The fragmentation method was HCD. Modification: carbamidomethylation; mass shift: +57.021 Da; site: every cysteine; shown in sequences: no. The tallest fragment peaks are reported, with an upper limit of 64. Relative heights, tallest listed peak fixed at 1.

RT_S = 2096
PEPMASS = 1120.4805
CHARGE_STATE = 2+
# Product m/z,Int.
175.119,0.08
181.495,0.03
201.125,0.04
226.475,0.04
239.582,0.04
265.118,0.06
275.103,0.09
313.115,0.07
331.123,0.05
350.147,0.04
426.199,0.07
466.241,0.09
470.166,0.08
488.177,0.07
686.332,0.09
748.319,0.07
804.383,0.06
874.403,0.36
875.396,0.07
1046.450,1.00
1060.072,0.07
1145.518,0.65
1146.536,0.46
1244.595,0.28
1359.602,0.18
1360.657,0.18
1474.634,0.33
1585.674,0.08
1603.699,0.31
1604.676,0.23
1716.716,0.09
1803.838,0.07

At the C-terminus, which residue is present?
R (arginine).

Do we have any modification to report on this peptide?
The answer is no.

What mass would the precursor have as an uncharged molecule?
By the relation M = (m/z − 1.00728) × 2, M is 2238.946 Da.

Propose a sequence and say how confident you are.
EYGSSLEDDVVGDTSGYYQR
Est. probability: 99%

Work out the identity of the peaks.
175.12 = y1 | 201.13 = int SL | 265.12 = a2 | 275.10 = b2-H2O | 466.24 = y3 | 686.33 = y5 | 748.32 = b7-H2O | 874.40 = y7 | 1046.45 = y9 | 1145.52 = y10 | 1244.60 = y11 | 1359.60 = y12 | 1474.63 = y13 | 1585.67 = y14-H2O | 1603.70 = y14 | 1803.84 = y16

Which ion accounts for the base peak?
m/z 1046.450 is y9: the last 9 residues (GDTSGYYQR), charge 1+.

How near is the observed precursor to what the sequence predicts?
Calculation gives m/z 1120.4849, hence an error of -4.0 ppm.

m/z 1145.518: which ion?
m/z 1145.518 is identified as y10, representing the last 10 residues (VGDTSGYYQR), charge 1+.